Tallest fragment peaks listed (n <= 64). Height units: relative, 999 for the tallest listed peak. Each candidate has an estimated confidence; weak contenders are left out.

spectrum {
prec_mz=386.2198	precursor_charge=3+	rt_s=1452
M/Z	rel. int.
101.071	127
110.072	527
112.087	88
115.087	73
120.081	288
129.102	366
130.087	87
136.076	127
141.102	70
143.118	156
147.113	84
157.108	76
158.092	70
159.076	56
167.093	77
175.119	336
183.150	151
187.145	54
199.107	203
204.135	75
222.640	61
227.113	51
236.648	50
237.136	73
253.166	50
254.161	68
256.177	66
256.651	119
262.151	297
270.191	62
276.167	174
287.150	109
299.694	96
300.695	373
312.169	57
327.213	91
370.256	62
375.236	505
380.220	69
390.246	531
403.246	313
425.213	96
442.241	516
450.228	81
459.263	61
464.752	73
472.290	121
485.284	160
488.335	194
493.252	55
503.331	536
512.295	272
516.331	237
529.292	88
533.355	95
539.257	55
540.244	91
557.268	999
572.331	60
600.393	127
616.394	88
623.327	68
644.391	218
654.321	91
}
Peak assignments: 147.113 y1 +K; 390.246 y3 +SR; 503.331 y4 +L; 300.695 y5^2 +P; 270.191 b2 +RL; 327.213 b3 +G; 442.241 b4 +D; 557.268 b5 +D; 654.321 b6 +P; 129.102 y1-H2O; 130.087 y1-NH3; 253.166 b2-NH3; 425.213 b4-NH3; 539.257 b5-H2O; 540.244 b5-NH3; 380.220 precursor-H2O^3; 112.087 imm R-NH3
Sequence: RLGDDPLSRK
Confidence: 0.99
Next best: n/a
Mods: none; Formula: C48H85N17O16; Matched intensity: 39%; Protein's organism: Equus caballus; Order not fixed by the main ion series: R1-L2, S8-R9
Another precursor seems to contribute: RVFLQHVTR [z=3] - 175.119 y1; 256.177 b2; 276.167 y2; 375.236 y3; 403.246 b3; 512.295 y4; 516.331 b4; 644.391 b5

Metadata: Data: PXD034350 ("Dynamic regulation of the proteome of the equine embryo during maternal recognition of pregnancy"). In terms of species, the sample is from Equus caballus. The study examines how the proteome and transcriptome of the equine embryo change during maternal recognition of pregnancy. Embryos were collected by uterine flushing from mares on days 10 to 13 after ovulation, and proteins were compared mainly between small (≤5 mm) and large (≥7 mm) embryos. Sample conditions: material: embryo (conceptus). The sample was digested using trypsin. The mass spectrometer used was Q Exactive HF, with HCD as the fragmentation method.